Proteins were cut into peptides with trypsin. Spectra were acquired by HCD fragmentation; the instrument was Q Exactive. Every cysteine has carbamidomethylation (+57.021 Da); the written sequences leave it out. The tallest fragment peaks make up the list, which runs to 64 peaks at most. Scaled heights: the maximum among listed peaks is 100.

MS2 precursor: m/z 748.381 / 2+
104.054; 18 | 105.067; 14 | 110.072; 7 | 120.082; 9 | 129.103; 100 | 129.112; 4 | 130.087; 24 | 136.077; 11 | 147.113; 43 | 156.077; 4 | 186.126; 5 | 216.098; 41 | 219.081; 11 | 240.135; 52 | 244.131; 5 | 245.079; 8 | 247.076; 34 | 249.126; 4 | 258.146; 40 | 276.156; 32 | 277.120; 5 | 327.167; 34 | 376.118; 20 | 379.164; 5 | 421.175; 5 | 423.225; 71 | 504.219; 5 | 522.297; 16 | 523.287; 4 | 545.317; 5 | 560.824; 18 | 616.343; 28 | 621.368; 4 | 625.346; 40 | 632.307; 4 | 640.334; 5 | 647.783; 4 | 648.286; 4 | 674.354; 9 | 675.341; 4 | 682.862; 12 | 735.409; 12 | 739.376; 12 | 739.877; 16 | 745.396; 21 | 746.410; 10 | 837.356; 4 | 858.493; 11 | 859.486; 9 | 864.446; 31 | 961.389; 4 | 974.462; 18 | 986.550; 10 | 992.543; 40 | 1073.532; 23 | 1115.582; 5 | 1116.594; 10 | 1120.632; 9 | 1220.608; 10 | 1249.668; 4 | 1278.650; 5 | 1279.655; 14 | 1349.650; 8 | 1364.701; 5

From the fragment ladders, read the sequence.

The precursor has m/z 748.381 and charge 2+, which gives a neutral mass of 1494.747 Da.

y ions read from the C-terminal end; the starting point is water plus a proton (19.018):
y1 147.113: +128.095 = K
y2 276.156: +129.043 = E
y3 423.225: +147.069 = F
y4 522.297: +99.072 = V
y5 621.368: +99.071 = V
y6 735.409: +114.041 = N
y7 864.446: +129.037 = E
y8 992.543: +128.097 = K
y9 1120.632: +128.089 = K
y10 1249.668: +129.036 = E
y11 1364.701: +115.033 = D
MH+ - last y ion: 131.05 = M

The b-ion series, read from the N-terminus, with a start of 1.007 (one proton):
b2 247.076: +246.069 = perhaps D + M (order unknown)
b3 376.118: +129.042 = E
b4 504.219: +128.101 = K
b5 632.307: +128.088 = K
b? 974.462: +342.155 = a gap of unknown composition
b? 1073.532: +99.070 = V
b? 1220.608: +147.076 = F
b? 1349.650: +129.042 = E
Mass difference, last b ion to MH+ minus H2O: 128.09 = K

The match is MDEKKENVVFEK (calculated mass 1494.739 Da).

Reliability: almost certain
Peak labels: y1-H2O = 129.103, y3 = 423.225, y1 = 147.113, y8 = 992.543, y2-H2O = 258.146, y10++ = 625.346, b2 = 247.076, y2 = 276.156, y7 = 864.446, y10-H2O++ = 616.343, y1-NH3 = 130.087, b9 = 1073.532, b3 = 376.118, y9++ = 560.824, b8 = 974.462, imm M = 104.054, prec-NH3++ = 739.877, y4 = 522.297, y6 = 735.409, y11++ = 682.862, prec-H2O++ = 739.376, a2 = 219.081, b10 = 1220.608, y11-NH3++ = 674.354, imm F = 120.082, y9 = 1120.632, internal-DE = 245.079, b11 = 1349.650, y11 = 1364.701, b4 = 504.219, internal-FE = 277.120, internal-FE-CO = 249.126, b5 = 632.307, y10 = 1249.668, y5 = 621.368
Probable co-eluting peptide: SQYEQLAEQNRK, 2+, precursor 747.38. Ions: b2 = 216.098, b3 = 379.164, y4 = 545.317, y6 = 745.396, y9 = 1115.582, y10 = 1278.650